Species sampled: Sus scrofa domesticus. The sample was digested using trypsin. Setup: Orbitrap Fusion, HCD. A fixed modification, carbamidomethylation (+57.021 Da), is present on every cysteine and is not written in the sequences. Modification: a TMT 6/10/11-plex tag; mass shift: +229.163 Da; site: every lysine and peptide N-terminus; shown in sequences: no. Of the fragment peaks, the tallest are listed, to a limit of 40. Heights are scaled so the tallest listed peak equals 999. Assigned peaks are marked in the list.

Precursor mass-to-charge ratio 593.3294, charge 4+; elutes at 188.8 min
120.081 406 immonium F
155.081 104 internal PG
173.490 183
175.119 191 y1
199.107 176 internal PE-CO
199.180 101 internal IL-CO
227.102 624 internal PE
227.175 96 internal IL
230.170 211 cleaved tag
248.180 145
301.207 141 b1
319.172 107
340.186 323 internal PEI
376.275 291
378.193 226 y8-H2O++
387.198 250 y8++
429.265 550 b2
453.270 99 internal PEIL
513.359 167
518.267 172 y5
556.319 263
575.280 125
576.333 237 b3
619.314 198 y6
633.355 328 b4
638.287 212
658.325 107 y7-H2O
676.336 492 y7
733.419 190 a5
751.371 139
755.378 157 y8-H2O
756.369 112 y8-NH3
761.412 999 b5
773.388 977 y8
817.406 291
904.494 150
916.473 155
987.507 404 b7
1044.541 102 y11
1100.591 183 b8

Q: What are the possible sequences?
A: AQFGQPEILLGTIPGTGGTQR
Estimated probability: 98%

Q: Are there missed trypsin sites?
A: No missed cleavages.

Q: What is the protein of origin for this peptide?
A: Enoyl-CoA hydratase, mitochondrial (A0A8D0VUG3), residues 196 to 216 (shared; other genes: 6).

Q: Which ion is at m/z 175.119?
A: That peak, m/z 175.119, is y1: the last residue (R), charge 1+.

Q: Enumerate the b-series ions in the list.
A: b1, b2, b3, b4, b5, b7 and b8.